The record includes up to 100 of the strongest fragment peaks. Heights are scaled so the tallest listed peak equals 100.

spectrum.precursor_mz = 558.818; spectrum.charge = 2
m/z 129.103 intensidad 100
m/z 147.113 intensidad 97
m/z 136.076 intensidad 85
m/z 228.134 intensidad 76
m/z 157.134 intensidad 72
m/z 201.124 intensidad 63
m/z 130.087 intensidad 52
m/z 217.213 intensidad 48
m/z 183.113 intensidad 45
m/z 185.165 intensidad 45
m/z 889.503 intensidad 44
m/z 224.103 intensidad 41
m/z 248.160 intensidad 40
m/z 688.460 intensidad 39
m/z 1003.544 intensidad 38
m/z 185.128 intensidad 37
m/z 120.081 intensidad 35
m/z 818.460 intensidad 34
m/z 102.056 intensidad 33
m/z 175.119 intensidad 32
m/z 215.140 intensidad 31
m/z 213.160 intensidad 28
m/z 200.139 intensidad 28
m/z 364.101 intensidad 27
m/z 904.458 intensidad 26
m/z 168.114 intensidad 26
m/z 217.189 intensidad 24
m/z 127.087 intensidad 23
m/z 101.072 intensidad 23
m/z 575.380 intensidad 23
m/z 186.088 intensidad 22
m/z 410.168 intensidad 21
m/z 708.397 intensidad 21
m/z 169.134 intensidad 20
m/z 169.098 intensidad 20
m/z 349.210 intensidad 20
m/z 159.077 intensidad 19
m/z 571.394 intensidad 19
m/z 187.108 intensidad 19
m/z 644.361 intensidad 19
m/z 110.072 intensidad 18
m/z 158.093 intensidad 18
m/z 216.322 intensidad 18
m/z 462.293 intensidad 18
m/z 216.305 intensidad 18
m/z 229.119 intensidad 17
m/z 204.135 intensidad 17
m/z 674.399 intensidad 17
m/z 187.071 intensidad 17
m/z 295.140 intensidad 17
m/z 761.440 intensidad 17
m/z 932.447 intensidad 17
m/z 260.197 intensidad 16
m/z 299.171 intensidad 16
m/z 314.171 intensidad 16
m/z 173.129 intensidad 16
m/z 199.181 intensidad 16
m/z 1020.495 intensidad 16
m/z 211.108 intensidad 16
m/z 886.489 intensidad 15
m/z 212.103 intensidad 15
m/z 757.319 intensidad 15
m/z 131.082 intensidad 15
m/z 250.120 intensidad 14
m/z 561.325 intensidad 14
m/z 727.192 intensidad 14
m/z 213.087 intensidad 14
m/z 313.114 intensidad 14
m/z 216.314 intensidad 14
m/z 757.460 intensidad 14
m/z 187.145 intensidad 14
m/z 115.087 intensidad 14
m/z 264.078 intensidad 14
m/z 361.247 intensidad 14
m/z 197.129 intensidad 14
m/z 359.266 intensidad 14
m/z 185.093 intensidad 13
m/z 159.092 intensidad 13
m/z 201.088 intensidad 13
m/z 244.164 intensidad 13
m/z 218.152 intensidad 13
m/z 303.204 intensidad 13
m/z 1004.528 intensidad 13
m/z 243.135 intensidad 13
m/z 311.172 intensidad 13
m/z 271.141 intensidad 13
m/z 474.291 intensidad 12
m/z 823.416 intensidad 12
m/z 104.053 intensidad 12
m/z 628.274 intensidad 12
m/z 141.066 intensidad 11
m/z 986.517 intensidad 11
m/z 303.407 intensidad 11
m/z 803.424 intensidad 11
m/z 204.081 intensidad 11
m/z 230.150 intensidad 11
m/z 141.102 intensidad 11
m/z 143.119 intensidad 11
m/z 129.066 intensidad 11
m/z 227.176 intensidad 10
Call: INAGSTVDVLK
Probability: 0.99
Molecular formula: C48H85N13O17
Explained intensity: 26%
Backbone bonds with an ion: 9 of 10
Protein match: Enteropeptidase (Tmprss15, P97435)
Residues whose order the peaks leave open: T6-V7
Marked peaks:
129.103	y1-H2O
130.087	y1-NH3
147.113	y1
200.139	a2
211.108	b2-NH3
228.134	b2
260.197	y2
299.171	b3
314.171	internal-VDV
359.266	y3
474.291	y4
674.399	y6
761.440	y7
818.460	y8
889.503	y9
986.517	y10-NH3
1003.544	y10

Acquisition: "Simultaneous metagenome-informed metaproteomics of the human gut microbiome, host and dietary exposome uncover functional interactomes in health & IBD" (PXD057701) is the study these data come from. The study covers Homo sapiens and Mus musculus. The proteins were cleaved with trypsin. Fragmented by HCD.